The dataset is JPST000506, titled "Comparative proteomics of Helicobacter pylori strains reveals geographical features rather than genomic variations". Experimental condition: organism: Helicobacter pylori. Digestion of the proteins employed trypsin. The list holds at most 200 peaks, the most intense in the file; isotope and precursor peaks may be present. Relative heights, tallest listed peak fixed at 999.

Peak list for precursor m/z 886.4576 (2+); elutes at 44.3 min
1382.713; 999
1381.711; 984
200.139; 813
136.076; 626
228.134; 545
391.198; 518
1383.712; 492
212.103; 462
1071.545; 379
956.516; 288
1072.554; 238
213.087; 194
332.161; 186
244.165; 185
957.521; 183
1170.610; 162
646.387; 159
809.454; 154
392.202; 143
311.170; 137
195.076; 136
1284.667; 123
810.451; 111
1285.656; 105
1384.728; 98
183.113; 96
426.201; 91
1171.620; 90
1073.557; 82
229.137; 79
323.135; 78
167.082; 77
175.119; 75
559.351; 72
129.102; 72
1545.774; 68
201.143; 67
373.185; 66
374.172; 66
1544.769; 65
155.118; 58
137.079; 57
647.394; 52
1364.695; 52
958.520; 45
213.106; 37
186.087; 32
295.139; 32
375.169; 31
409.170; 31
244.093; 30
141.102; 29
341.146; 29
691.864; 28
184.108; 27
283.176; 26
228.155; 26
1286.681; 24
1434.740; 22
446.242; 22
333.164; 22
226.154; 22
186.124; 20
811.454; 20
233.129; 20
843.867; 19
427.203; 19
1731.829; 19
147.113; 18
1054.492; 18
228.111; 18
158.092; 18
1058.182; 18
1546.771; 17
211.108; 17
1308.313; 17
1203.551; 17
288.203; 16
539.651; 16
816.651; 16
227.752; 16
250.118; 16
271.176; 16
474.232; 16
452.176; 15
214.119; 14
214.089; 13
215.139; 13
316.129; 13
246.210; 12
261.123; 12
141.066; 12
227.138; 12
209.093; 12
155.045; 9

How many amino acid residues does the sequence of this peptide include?
15 residues in total.

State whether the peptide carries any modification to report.
No reportable modification.

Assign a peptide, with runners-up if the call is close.
1. NLYPNVDFYSGTILR [0.99]

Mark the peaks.
- 136.076: imm Y
- 137.079: imm Y 13C
- 158.092: y1-NH3
- 175.119: y1
- 184.108: internal PN-CO
- 186.124: internal NV-CO
- 200.139: a2
- 201.143: a2 13C
- 211.108: b2-NH3
- 212.103: internal PN
- 213.106: internal PN 13C
- 214.119: internal NV
- 215.139: internal TI
- 228.134: b2
- 229.137: b2 13C
- 233.129: internal YP-CO
- 261.123: internal YP
- 271.176: y2-NH3
- 288.203: y2
- 311.170: internal PNV
- 373.185: b3-H2O
- 374.172: b3-NH3
- 391.198: b3
- 392.202: b3 13C
- 409.170: internal YSGT
- 426.201: internal PNVD
- 427.203: internal PNVD 13C
- 474.232: internal YPNV
- 559.351: y5
- 646.387: y6
- 647.394: y6 13C
- 809.454: y7
- 810.451: y7 13C
- 811.454: y7 13C2
- 956.516: y8
- 957.521: y8 13C
- 958.520: y8 13C2
- 1071.545: y9
- 1072.554: y9 13C
- 1073.557: y9 13C2
- 1170.610: y10
- 1171.620: y10 13C
- 1284.667: y11
- 1381.711: y12
- 1382.713: y12 13C
- 1383.712: y12 13C2
- 1544.769: y13
- 1545.774: y13 13C
- 1546.771: y13 13C2

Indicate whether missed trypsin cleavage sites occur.
No site was missed.

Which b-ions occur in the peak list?
b2 and b3.

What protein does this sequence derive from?
Citrate synthase (gltA, P56062, Helicobacter pylori), residues 366 to 380.